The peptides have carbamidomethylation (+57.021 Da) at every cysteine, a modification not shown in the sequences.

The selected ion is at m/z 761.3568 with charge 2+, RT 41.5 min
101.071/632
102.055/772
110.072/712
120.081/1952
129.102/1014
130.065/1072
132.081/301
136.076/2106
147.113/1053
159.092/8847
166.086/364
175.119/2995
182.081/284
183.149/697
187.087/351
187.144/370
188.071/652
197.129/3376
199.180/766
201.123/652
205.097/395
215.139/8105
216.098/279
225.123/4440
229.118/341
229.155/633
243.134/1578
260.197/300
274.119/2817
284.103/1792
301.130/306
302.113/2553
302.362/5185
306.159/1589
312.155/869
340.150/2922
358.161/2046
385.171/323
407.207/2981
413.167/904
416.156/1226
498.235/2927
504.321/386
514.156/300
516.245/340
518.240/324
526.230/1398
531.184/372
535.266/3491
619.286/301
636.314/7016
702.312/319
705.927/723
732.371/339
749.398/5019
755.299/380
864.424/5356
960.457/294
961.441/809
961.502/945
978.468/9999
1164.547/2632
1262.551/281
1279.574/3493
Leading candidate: ELDWNDLTQTMR 99%
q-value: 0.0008 | Measured neutral mass: 1520.699 Da | Order taken from the database: E1-L2
Peaks accounted for:
immonium Q: 101.07
a_1: 102.06
immonium W: 159.09
y_1: 175.12
LD-CO internal: 201.12
a_2: 215.14
b_2-H2O: 225.12
LD internal: 229.12
b_2: 243.13
DW-CO internal: 274.12
WN internal: 301.13
DW internal: 302.11
y_2: 306.16
b_3-H2O: 340.15
b_3: 358.16
y_3: 407.21
DWN internal: 416.16
y_4-NH3: 518.24
b_4-H2O: 526.23
DWND internal: 531.18
y_4: 535.27
y_5-NH3: 619.29
y_5: 636.31
y_6-NH3: 732.37
y_6: 749.40
b_6-H2O: 755.30
y_7: 864.42
y_8-H2O: 960.46
y_8-NH3: 961.44
y_8: 978.47
y_9: 1164.55
y_10-NH3: 1262.55
y_10: 1279.57

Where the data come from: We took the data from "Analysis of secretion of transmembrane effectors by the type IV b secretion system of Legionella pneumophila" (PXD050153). The sample comes from Legionella pneumophila. The sample was digested using trypsin. Instrument = Q Exactive; fragmentation = HCD.